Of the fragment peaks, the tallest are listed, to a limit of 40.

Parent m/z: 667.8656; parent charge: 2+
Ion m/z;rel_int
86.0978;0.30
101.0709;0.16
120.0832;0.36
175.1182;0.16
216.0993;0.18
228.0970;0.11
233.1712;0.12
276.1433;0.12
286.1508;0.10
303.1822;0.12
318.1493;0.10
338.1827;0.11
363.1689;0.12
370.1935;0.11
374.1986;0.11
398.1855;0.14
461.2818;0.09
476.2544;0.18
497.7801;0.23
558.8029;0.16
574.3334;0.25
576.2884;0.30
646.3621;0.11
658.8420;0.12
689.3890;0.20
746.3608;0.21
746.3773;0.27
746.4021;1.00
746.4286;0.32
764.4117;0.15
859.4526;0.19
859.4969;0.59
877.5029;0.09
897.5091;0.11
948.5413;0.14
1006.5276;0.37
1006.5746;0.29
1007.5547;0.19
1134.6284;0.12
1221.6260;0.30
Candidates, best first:
* ISQFLGIC(cam)IQR (prob. 99%)
PTMs: carbamidomethylation on C8
Monoisotopic mass: 1333.7176 Da
Error: -0.7 ppm
Matched intensity: 55%
From protein: Large ribosomal subunit protein bL19m (MRPL19, P49406)
Precursor neutral mass: 1333.717 Da
Residues whose order the peaks leave open: C8-I9
Peaks accounted for: 86.0978 (L/I immonium) | 101.0709 (Q immonium) | 120.0832 (F immonium) | 175.1182 (y1) | 216.0993 (internal SQ) | 286.1508 (y2-NH3) | 303.1822 (y2) | 363.1689 (internal SQF) | 476.2544 (b4) | 576.2884 (y4) | 646.3621 (b6) | 689.3890 (y5) | 746.4021 (y6) | 859.4969 (y7) | 1006.5746 (y8) | 1134.6284 (y9) | 1221.6260 (y10)

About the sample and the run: Sample organism: Homo sapiens. Experimental condition: material: induced pluripotent stem cells; strain: 32R1-P32. The digest was prepared with trypsin. Run on TripleTOF 5600.